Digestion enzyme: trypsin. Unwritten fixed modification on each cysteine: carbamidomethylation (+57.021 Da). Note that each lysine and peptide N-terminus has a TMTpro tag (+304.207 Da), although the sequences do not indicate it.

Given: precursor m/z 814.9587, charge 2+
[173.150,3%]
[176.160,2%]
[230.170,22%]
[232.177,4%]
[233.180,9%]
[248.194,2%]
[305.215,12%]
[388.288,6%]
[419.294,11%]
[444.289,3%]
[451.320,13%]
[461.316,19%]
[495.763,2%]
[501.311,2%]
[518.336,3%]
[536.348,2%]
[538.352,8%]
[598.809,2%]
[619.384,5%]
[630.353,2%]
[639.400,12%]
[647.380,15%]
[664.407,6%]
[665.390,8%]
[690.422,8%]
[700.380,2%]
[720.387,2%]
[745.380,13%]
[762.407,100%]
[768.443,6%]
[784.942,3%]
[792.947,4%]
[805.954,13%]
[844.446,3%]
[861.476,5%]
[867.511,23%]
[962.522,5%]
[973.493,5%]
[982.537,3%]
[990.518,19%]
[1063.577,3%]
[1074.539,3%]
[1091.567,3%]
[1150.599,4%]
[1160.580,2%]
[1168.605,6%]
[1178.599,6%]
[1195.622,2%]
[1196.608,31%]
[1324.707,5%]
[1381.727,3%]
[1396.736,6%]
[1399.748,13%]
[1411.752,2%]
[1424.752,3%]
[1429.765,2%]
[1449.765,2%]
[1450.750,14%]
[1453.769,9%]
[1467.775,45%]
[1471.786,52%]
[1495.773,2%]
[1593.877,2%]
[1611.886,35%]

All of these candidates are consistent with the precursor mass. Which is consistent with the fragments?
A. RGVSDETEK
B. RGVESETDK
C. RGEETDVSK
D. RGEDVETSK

Answer: D
Tally of matched b and y ions: 5 for A, 7 for B, 9 for C and 16 for D.

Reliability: confident, 99%
Ions assigned:
451.320 → y1
538.352 → y2
639.400 → y3
768.443 → y4
867.511 → y5
982.537 → y6
1168.605 → y8
461.316 → b1
518.336 → b2
647.380 → b3
762.407 → b4
861.476 → b5
990.518 → b6
495.763 → b6++
1091.567 → b7
1178.599 → b8
1150.599 → y8-H2O
501.311 → b2-NH3
630.353 → b3-NH3
745.380 → b4-NH3
844.446 → b5-NH3
973.493 → b6-NH3
1074.539 → b7-NH3
1160.580 → b8-H2O
619.384 → a3
962.522 → a6
1063.577 → a7
805.954 → precursor-H2O++
305.215 → whole tag